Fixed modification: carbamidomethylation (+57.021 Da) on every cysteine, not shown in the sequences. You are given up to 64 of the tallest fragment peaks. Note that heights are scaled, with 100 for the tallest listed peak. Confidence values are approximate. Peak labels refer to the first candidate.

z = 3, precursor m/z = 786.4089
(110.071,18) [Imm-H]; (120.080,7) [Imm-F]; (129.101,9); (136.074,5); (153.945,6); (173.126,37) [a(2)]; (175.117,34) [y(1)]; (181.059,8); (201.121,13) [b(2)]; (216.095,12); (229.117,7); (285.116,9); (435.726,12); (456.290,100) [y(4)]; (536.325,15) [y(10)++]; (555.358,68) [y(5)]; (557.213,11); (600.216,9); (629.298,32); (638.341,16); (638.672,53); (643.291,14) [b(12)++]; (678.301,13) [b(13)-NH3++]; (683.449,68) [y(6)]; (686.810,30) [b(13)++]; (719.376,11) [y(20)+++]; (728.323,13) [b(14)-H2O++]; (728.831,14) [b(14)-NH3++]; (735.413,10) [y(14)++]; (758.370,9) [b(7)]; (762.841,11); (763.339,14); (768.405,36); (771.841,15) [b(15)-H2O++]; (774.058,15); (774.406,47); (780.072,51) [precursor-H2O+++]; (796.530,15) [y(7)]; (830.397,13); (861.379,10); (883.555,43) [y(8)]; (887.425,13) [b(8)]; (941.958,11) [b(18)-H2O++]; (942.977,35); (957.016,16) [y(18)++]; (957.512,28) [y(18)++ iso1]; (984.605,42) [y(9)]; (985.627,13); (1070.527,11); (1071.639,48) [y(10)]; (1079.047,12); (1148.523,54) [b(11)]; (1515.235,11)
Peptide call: SLQDGTREGFGHSTSLKVPLAR at M+1, probability 0.90
Mods: none
Molecular formula: C101H166N32O33
Theoretical neutral mass: 2355.2295 Da
Bond coverage: 13 of 21
Source protein: Ligand-dependent corepressor (LCOR, Q96JN0)
Location: 134-155

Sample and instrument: Organism of origin: Homo sapiens. Peptides were produced with trypsin as the protease. Fragmentation | HCD.